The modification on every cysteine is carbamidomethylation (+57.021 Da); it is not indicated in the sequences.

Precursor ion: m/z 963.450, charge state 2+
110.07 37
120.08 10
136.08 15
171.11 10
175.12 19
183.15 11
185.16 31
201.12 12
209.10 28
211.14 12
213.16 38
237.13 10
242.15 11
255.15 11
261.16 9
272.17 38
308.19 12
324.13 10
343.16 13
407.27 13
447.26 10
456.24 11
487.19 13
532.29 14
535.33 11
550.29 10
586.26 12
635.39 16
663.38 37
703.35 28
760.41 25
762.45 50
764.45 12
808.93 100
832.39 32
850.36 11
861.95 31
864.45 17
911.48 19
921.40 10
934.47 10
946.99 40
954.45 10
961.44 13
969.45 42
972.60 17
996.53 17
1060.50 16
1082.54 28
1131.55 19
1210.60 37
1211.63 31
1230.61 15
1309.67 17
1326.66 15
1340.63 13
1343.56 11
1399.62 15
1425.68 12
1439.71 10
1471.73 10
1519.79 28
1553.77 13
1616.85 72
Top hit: HADYVMAQMDGLFAGATK (prob. 90%)
Modifications: none
Calculated monoisotopic mass: 1924.8812 Da
Matched intensity: 13%
Cleavages seen: 5 of 17
Protein: Phospholipase B-like 1 (PLBD1, Q9GL30)
Protein positions: 158-175
Organism: Bos taurus
Neutral mass: 1924.885 Da
Identified fragments: 447.26 is y(5), 1340.63 is y(13), 1439.71 is y(14) +V, 209.10 is b(2) +HA, 324.13 is b(3) +D, 487.19 is b(4) +Y, 586.26 is b(5) +V, 954.45 is prec-H2O++, 110.07 is immonium H, 120.08 is immonium F, 136.08 is immonium Y
Likely co-fragmented peptide: VLLEAHVPLPHGTDNEVAVLQPPLVQLHEGNPYPR [z=4] - 175.12 is y(1), 213.16 is b(2), 272.17 is y(2), 532.29 is y(4), 663.38 is b(6), 703.35 is y(6), 762.45 is b(7), 832.39 is y(7), 969.45 is y(8), 1082.54 is y(9), 1210.60 is y(10), 1309.67 is y(11), 1519.79 is y(13), 1616.85 is y(14)

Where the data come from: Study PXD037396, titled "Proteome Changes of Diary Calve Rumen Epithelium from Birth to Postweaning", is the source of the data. Organism of origin: Bos taurus. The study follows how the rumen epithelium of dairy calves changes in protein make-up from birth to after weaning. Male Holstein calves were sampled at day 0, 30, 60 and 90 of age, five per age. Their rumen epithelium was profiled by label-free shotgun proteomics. The sample: strain: Holstein; material: rumen epithelium. The digest was prepared with trypsin. Peptides were fragmented with HCD and the spectra were recorded on Q Exactive HF.